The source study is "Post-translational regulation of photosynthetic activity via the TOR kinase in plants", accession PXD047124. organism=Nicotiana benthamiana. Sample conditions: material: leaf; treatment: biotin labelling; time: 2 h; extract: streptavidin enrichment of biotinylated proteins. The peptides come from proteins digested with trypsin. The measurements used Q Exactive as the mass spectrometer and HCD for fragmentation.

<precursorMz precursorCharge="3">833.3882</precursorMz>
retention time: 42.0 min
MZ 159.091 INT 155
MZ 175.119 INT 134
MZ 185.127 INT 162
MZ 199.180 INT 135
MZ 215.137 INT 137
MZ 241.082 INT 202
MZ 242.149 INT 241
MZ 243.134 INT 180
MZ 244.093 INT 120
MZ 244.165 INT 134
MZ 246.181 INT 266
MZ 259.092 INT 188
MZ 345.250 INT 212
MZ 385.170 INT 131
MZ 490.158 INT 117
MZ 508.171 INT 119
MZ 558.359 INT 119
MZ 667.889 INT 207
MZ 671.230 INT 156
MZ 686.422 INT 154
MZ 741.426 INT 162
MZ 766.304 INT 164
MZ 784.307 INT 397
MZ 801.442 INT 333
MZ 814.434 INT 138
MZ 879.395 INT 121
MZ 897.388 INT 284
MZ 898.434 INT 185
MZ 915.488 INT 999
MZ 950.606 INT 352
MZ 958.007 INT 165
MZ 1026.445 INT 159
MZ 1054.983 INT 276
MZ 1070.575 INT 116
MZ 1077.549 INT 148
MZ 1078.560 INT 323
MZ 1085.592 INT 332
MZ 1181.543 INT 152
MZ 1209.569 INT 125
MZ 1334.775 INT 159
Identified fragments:
y2+ +VK: 246.181
y3+ +V: 345.250
y5+ +NV: 558.359
y6+ +Q: 686.422
y7+ +D: 801.442
y8+ +N: 915.488
y10+ +GI: 1085.592
b5+: 508.171
b6+ +Y: 671.230
b7+ +L: 784.307
b8+ +I: 897.388
b9+ +E: 1026.445
b5-H2O+: 490.158
b7-H2O+: 766.304
b8-H2O+: 879.395
internal IE-CO: 215.137
internal EE-H2O: 241.082
internal IE: 243.134
internal DQ: 244.093
internal EE: 259.092
Call: N[Deamidated]GYGDYLIEEEEGINDQNVVVK
P(correct): 0.98
Chemical formula: C108H164N26O42; Calculated mass: 2497.1496 Da; Mass error: -2.7 ppm; Intensity explained: 57%; Cleavages seen: 12 of 21; Neutral mass: 2497.143 Da; Residues the ladder does not order: N1-D5, G13-I14, N18-V19, V21-K22